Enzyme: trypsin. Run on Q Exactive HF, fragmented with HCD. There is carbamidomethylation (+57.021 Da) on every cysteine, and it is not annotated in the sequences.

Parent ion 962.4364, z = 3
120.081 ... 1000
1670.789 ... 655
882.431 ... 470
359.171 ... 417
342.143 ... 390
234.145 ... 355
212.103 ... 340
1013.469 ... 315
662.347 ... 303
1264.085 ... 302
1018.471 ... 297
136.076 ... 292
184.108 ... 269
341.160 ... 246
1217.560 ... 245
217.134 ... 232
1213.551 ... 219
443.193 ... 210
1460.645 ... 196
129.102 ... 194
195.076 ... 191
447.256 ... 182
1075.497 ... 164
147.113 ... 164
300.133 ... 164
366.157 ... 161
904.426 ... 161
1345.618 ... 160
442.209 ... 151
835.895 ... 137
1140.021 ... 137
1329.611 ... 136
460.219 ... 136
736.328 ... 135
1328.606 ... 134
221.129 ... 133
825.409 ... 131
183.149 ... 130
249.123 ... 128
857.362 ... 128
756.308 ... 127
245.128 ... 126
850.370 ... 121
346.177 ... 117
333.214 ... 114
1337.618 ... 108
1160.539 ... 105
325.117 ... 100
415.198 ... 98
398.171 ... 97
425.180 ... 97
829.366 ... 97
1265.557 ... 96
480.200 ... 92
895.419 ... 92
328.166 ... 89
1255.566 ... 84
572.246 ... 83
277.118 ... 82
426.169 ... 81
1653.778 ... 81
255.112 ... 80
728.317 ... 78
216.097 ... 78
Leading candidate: NPFTFENPMHPIDQGFMGYSQNVSK
Match confidence: high, 99%
PTMs: none
Calculated mass: 2884.2949 Da
Explained intensity: 83%
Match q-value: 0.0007
Interpreted peaks: F immonium at 120.08 | y_1-18 at 129.10 | Y immonium at 136.08 | y_1 at 147.11 | a_2 at 184.11 | b_2-17 at 195.08 | b_2 at 212.10 | internal SQ at 216.10 | internal PF-28 at 217.13 | internal FT-28 at 221.13 | y_2 at 234.15 | internal PF at 245.13 | internal FT at 249.12 | internal FE at 277.12 | internal PFT-18 at 328.17 | y_3 at 333.21 | b_3-18 at 341.16 | b_3-17 at 342.14 | internal PFT at 346.18 | b_3 at 359.17 | internal PMH at 366.16 | b_4-18 at 442.21 | b_4-17 at 443.19 | y_4 at 447.26 | b_4 at 460.22 | internal NPMH at 480.20 | y_6 at 662.35 | b_6 at 736.33 | y_7 at 825.41 | y_15^2+ at 835.90 | b_7 at 850.37 | y_8 at 882.43 | y_16-18^2+ at 895.42 | y_16^2+ at 904.43 | y_9 at 1013.47 | y_18^2+ at 1018.47 | y_19^2+ at 1075.50 | y_20^2+ at 1140.02 | y_10 at 1160.54 | y_21^2+ at 1213.55 | y_11 at 1217.56 | y_22-17^2+ at 1255.57 | y_23^2+ at 1337.62 | y_12 at 1345.62 | y_13 at 1460.65 | y_15 at 1670.79